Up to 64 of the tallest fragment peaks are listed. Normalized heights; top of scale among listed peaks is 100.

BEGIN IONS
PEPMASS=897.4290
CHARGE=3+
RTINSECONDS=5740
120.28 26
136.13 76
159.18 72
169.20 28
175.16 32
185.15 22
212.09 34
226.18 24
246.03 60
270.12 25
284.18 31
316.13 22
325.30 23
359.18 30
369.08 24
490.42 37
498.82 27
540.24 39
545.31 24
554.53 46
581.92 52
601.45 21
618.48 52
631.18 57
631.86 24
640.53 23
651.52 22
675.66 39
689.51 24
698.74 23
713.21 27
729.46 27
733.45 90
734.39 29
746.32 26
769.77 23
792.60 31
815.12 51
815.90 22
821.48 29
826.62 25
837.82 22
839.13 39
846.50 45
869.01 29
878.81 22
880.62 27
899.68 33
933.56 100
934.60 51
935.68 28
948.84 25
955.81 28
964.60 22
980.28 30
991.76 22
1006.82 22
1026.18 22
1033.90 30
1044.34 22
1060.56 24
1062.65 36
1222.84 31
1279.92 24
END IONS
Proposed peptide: VPSHIEESLDATYWESLDQMLAR [99%]
Mods: none
Error: -1.6 ppm
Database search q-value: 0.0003
Protein's organism: Methylorubrum extorquens
Neutral mass: 2689.265 Da
Stretches of unproven order: V1-S3, H4-D10, A11-T12, Y13-W14
Peak labels: imm. Y at 136.13, imm. W at 159.18, a2 at 169.20, y1 at 175.16, y2 at 246.03, b3 at 284.18, y3 at 359.18, y4 at 490.42, b10(2+) at 554.53, y5-NH3 at 601.45, y5 at 618.48, b12(2+) at 640.53, y6 at 733.45, y6 iso1 at 734.39, y13(2+) or b7 at 792.60, b14(2+) at 815.12, y7 at 846.50, y8 at 933.56, y8 iso1 at 934.60, a9 at 964.60, y9 at 1062.65

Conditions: This one is from Methylorubrum extorquens PA1. Conditions of this sample: strain: PA1; material: bacterial cells. The protein sample was treated with trypsin for digestion. Instrument: Orbitrap Fusion (fragmentation by HCD). Fragment tolerance: 0.5 m/z.